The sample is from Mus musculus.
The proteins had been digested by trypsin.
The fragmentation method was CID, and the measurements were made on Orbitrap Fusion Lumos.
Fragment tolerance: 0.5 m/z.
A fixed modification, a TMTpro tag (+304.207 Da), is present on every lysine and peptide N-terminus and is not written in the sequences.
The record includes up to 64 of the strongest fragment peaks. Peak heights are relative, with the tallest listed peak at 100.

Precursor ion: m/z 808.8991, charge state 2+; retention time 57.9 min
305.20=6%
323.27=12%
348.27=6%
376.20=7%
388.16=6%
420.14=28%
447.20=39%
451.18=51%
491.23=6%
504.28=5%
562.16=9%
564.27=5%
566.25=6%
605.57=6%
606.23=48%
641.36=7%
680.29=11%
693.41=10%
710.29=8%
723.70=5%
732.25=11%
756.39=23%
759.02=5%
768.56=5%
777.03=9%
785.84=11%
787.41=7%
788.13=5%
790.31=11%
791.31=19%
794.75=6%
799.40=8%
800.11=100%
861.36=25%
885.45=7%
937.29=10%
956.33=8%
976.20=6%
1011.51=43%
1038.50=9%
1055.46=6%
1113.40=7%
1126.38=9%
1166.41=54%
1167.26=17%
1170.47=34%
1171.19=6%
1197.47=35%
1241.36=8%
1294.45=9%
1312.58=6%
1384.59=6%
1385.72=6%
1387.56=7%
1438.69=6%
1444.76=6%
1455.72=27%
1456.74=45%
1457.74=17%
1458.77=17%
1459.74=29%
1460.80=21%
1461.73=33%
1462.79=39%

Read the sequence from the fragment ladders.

The precursor at m/z 808.8991, charge 2+, has a neutral mass of 1615.784 Da.

y ladder, read from the C-terminal end, beginning with water plus a proton (19.018):
y1 451.18: +432.16 = K(+304.21)
y2 566.25: +115.07 = D
y3 680.29: +114.04 = N
y(n) 1011.51: +331.22 = an open gap
y(n) 1126.38: +114.87 = D
y(n) 1197.47: +71.09 = A
The gap from the last y ion to the whole peptide (MH+) is 419.32, which corresponds to D with the terminal +304.21

b ladder from the N-terminus, baseline proton = 1.007:
b1 420.14: +419.13 = D with the terminal +304.21
b2 491.23: +71.09 = A
b3 606.23: +115.00 = D
b4 693.41: +87.18 = S
b6 937.29: +243.88 = possibly D + E, or F + P, or L/I + M, or M(+15.99) + P (order not shown)
b8 1166.41: +229.12 = possibly D + N, or Q + T (order not shown)
Step from the final b ion to the whole peptide (MH+ - H2O): 432.37 = K(+304.21)

These steps get as far as DADS[243.88 Da]NDK, leaving the gaps open.

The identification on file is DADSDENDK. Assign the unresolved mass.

The gap of 243.88 is DE, calculated 244.070.
The peptide's calculated mass is 1615.782 Da.

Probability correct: 0.99
Marked peaks: 420.14 b1, 451.18 y1, 491.23 b2, 566.25 y2, 606.23 b3, 680.29 y3, 693.41 b4, 790.31 b5-H2O, 791.31 y4-H2O, 800.11 precursor-H2O++, 937.29 b6, 1011.51 y6, 1126.38 y7, 1166.41 b8, 1167.26 b8 M+1, 1197.47 y8